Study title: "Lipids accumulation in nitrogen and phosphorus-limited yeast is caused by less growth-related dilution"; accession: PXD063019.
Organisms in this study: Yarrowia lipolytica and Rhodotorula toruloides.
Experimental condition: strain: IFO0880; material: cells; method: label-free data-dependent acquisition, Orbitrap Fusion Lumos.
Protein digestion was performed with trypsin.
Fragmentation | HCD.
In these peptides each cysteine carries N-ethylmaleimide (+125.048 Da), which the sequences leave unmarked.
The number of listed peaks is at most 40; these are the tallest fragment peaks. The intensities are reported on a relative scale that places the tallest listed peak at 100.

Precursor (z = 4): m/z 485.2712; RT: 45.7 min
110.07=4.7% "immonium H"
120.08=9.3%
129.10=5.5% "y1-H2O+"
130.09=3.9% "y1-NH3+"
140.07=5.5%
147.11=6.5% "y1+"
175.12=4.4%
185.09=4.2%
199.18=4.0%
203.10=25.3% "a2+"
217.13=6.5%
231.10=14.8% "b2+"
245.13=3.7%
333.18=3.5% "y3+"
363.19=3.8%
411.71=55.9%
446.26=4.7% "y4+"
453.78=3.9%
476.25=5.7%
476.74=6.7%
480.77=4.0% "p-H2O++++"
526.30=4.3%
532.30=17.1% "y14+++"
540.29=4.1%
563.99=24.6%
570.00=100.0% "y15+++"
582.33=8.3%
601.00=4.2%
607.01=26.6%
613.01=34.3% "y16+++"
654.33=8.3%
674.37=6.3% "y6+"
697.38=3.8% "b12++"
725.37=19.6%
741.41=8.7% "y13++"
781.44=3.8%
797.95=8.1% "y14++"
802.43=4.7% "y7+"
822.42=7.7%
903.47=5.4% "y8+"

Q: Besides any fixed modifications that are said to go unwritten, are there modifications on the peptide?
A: Negative.

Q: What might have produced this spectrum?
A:
- TEIIIRATHTQEVLGEK - very high, 99%

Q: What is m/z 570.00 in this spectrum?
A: m/z 570.00 represents y15+++, namely the last 15 residues (IIIRATHTQEVLGEK), charge 3+.

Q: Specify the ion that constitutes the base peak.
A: m/z 570.00 is identified as y15+++, representing the last 15 residues (IIIRATHTQEVLGEK), charge 3+.

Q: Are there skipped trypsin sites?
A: Total missed: 1 (after R6).

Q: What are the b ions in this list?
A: b2 and b12.